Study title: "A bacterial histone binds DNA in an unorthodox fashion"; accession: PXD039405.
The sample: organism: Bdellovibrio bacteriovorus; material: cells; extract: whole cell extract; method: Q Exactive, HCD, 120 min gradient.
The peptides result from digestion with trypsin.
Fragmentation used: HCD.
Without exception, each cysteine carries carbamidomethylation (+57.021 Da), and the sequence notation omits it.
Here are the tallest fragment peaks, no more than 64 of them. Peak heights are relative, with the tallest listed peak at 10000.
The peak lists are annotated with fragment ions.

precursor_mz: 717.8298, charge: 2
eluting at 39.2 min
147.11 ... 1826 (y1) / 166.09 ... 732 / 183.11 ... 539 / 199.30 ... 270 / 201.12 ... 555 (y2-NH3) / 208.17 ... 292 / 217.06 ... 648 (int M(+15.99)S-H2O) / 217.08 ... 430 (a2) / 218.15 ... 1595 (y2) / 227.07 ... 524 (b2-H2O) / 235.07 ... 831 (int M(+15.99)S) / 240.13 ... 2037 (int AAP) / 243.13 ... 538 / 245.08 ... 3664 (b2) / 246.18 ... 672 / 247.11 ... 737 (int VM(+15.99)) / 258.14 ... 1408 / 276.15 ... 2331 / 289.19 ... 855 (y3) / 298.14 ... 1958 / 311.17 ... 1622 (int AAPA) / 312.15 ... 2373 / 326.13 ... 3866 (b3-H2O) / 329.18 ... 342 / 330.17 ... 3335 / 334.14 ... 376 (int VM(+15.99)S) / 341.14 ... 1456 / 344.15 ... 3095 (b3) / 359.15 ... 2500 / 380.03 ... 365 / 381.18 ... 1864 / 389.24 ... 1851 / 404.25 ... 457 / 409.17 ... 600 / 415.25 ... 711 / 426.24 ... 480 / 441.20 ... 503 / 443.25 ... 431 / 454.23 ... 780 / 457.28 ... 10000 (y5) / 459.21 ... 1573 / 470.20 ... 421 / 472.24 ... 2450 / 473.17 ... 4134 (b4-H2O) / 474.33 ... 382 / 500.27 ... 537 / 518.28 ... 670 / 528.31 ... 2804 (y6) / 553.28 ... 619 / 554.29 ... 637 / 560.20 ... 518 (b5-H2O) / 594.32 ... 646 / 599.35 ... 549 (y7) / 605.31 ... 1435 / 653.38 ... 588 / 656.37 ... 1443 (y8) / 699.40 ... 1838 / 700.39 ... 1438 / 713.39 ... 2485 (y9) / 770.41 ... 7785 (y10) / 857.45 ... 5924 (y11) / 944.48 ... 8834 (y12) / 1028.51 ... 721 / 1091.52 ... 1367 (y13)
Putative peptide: EDVM(+15.99)SSGGGAAPAAAK (confidence 99%)
Modifications: oxidation on M4; Molecular formula: C57H95N17O24S; Calculated mass: 1433.6457 Da; Precursor mass error: -0.4 ppm; Bond coverage: 13 of 15; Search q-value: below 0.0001; Source protein: Dihydrolipoamide acetyltransferase component of pyruvate dehydrogenase complex (B9G79_14600, A0A1Z3NB79); Location: 277-292; Protein's organism: Bdellovibrio bacteriovorus